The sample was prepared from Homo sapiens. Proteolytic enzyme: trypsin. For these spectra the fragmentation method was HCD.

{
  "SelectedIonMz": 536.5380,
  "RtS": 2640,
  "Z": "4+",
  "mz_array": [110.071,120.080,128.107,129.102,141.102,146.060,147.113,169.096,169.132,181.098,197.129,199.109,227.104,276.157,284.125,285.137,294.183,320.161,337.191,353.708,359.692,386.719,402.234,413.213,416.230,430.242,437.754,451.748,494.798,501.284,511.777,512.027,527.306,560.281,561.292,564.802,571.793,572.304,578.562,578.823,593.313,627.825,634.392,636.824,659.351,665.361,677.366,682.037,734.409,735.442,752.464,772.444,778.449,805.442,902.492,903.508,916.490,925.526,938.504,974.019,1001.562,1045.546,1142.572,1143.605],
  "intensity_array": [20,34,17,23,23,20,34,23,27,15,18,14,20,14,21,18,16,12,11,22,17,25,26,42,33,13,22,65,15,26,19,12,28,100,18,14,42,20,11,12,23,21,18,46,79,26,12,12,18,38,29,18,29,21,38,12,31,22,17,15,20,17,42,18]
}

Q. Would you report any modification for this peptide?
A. Yes, specifically oxidation on M7.

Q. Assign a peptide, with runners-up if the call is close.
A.
* VPAFVRM[Oxidation]IAPEGSLVFHEK [high]

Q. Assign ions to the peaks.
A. 560.281 -> y4; 659.351 -> y5; 1142.572 -> y10; 571.793 -> y10^2+; 413.213 -> y3; 147.113 -> y1; 120.080 -> F immonium; 916.490 -> y8; 169.132 -> a2; 501.284 -> b9^2+; 386.719 -> y6^2+; 141.102 -> internal PA-CO; 169.096 -> internal PA; 129.102 -> y1-H2O; 284.125 -> internal PEG; 1001.562 -> b9; 110.071 -> H immonium; 227.104 -> internal PE; 511.777 -> y18^4+; 197.129 -> b2; 772.444 -> y6; 285.137 -> internal FH; 938.504 -> y16^2+; 1045.546 -> y9; 974.019 -> y17^2+; 276.157 -> y2; 199.109 -> internal PE-CO; 430.242 -> y7^2+; 512.027 -> y18^4+ iso1; 677.366 -> b13-H2O^2+; 682.037 -> y18^3+